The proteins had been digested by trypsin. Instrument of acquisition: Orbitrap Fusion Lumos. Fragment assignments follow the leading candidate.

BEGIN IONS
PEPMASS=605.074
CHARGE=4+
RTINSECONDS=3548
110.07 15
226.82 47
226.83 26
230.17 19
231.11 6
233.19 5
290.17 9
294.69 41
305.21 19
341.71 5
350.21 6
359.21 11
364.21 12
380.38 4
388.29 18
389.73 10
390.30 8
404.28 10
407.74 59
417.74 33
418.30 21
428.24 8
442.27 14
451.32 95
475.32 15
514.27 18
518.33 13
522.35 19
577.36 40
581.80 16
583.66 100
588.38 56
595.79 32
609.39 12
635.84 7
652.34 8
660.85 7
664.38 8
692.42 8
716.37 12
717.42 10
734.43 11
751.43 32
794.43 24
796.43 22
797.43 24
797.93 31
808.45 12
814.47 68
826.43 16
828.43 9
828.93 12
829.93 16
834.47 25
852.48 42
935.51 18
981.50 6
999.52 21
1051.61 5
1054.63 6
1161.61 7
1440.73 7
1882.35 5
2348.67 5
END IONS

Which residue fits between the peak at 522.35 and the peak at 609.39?
Peak-to-peak difference 87.04; matches serine (S), residue mass 87.03.

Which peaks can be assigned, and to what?
y1 +K[TMTpro] at 451.32; y2 +A at 522.35; y3 +S at 609.39; b1 +[TMTpro]-H at 442.27; b2^2 +H at 290.17; b3 +L at 692.42; b4^2 +Y at 428.24; b6^2 +N[Deamidated]G at 514.27; b7^2 +Y at 595.79; b8^2 +L at 652.34; b9^2 +Q at 716.37; imm. H at 110.07; cleaved tag at 305.21

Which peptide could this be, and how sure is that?
[TMTpro]-HHLYN[Deamidated]GYLQVDYSAK[TMTpro] 0.95

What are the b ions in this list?
b1, b2, b3, b4, b6, b7, b8 and b9.

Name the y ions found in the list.
y1, y2 and y3.